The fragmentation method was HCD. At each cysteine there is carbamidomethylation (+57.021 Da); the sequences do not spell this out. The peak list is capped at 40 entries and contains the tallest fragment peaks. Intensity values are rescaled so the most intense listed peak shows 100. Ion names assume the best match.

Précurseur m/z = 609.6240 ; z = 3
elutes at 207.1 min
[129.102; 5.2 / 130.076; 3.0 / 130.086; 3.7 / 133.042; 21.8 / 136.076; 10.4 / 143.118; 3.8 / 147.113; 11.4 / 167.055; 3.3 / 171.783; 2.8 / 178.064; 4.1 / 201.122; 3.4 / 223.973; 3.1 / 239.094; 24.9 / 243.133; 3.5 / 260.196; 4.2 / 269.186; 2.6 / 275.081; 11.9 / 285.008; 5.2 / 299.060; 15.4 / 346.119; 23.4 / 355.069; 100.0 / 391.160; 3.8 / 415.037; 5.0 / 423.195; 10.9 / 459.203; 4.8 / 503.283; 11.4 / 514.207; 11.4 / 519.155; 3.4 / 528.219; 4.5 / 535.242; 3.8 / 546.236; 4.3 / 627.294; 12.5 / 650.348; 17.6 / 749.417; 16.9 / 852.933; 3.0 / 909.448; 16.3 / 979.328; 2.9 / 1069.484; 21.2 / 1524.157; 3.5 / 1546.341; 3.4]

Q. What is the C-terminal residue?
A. Lysine (K)

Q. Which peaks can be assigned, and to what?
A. 147.113 (y1), 260.196 (y2), 503.283 (y4), 650.348 (y5), 749.417 (y6), 909.448 (y7), 1069.484 (y8), 535.242 (y8^2), 275.081 (b2), 346.119 (b3), 459.203 (b4), 546.236 (b5), 129.102 (y1-H2O), 130.086 (y1-NH3), 528.219 (b5-H2O), 627.294 (b6-H2O), 391.160 (internal FNE), 133.042 (imm. C(cam))

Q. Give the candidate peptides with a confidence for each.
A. NCAISVICCVFNELK
Match confidence: secure, 99%

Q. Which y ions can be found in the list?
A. y1, y2, y4, y5, y6, y7 and y8.